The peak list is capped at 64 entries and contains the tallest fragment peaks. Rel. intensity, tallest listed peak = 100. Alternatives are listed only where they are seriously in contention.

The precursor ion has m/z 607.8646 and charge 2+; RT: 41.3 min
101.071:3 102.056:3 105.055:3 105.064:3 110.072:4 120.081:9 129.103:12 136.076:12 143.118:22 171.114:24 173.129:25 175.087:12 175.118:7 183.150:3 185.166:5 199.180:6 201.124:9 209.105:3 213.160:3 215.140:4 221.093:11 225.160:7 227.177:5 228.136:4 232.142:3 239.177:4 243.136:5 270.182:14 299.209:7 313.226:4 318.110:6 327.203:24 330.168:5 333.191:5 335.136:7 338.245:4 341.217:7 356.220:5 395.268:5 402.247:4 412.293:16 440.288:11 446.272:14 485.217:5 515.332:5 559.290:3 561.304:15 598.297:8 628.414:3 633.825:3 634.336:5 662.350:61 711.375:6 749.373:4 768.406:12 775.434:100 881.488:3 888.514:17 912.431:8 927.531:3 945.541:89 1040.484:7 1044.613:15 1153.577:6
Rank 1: GLVGIITDITGR 0.99
Mods: none | Formula: C53H95N15O17 | Monoisotopic mass: 1213.7030 Da | Precursor mass error: +9.6 ppm | Intensity explained: 65% | Bonds covered: 10 of 11 | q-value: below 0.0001 | Source protein: Sensory box/GGDEF domain protein (DVU_0355, Q72F59) | Protein's organism: Nitratidesulfovibrio vulgaris
Labelled peaks:
y(7) 775.434
y(9) 945.541
y(6) 662.350
b(2) 171.114
b(4) 327.203
a(2) 143.118
y(8) 888.514
a(5) 412.293
y(5) 561.304
y(10) 1044.613
b(3) 270.182
y(4) 446.272
b(5) 440.288
y(1) 175.118
a(4) 299.209
internal II-CO 199.180
y(3) 333.191
internal II 227.177
internal ITD 330.168
internal LV-CO 185.166
internal IT 215.140
internal LV 213.160
y(2) 232.142
y(9)-H2O 927.531

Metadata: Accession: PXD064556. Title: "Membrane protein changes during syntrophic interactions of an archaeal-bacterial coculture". Species in the dataset: Nitratidesulfovibrio vulgaris str. Hildenborough and Methanococcus maripaludis S2. Experimental condition: material: whole cells; medium: CCMA medium, anaerobic, 37 °C; time: stationary phase. Proteolytic enzyme: trypsin. Instrument: Orbitrap Exploris 480 (fragmentation by HCD).